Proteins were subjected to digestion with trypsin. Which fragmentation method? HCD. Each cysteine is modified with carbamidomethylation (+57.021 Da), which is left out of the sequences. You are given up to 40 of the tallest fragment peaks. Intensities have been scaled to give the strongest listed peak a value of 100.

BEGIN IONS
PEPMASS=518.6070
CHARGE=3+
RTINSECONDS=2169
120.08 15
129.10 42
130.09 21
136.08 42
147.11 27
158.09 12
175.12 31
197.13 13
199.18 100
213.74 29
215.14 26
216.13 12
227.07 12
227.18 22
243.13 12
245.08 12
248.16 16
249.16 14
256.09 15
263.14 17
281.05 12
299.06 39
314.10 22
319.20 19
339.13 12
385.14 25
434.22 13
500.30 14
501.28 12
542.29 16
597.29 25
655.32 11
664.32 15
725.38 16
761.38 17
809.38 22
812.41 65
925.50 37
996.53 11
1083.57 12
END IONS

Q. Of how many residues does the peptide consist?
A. It contains 14 residues.

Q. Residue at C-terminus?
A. It is lysine (K).

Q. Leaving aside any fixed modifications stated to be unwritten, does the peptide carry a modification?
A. No, none to report.

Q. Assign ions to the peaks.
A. 147.11 = y1 | 248.16 = y2 | 319.20 = y3 | 434.22 = y4 | 597.29 = y5 | 725.38 = y6 | 812.41 = y7 | 925.50 = y8 | 996.53 = y9 | 1083.57 = y10 | 542.29 = y10(2+) | 664.32 = y12(2+) | 227.18 = b2 | 129.10 = y1-18 | 130.09 = y1-17 | 655.32 = y12-18(2+) | 199.18 = a2 | 215.14 = internal-LE-28 | 216.13 = internal-SK | 227.07 = internal-ED-18 | 243.13 = internal-LE | 245.08 = internal-ED | 136.08 = Y immonium

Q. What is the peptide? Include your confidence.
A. {"LLEDSALSKYDATK": "99%"}

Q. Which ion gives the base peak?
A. The peak at m/z 199.18 is assigned to a2, which represents the first 2 residues (LL), charge 1+, minus CO.